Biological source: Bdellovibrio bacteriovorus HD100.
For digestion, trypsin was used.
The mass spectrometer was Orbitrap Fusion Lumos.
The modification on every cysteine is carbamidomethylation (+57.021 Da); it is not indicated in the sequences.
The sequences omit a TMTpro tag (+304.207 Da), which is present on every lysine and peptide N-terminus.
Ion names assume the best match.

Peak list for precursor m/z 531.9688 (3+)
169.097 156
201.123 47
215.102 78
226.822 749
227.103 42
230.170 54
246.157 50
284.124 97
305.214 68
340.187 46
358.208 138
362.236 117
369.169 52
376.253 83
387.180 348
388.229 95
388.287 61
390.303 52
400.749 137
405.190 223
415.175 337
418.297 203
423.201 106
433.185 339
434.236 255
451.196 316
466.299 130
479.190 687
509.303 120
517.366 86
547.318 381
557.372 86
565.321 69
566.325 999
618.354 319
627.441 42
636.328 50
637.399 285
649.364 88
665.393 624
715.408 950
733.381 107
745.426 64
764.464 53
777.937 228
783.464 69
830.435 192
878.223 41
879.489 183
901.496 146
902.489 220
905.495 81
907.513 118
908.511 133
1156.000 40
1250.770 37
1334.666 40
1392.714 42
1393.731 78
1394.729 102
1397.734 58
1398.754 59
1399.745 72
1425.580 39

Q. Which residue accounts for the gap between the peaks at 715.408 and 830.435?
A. They sit 115.027 apart, and that matches aspartate (D) (residue mass 115.027).

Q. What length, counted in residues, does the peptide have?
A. 13 residues.

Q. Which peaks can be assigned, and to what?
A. 246.157 y2, 284.124 DPA internal, 305.214 cleaved tag, 358.208 y7++, 362.236 b1, 434.236 y4, 509.303 b2, 547.318 y5, 566.325 b3, 618.354 y6, 637.399 a4, 665.393 b4, 715.408 y7, 764.464 b5, 830.435 y8, 879.489 b6

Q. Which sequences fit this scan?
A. GFGVVDPAISTAR (very high)

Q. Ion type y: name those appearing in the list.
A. y2, y4, y5, y6, y7 and y8.

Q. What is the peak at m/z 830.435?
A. The m/z 830.435 peak is y8, meaning the last 8 residues (DPAISTAR), charge 1+.

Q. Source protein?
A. PilZ domain-containing protein (Bd2524, Q6MK86), residues 84 to 96.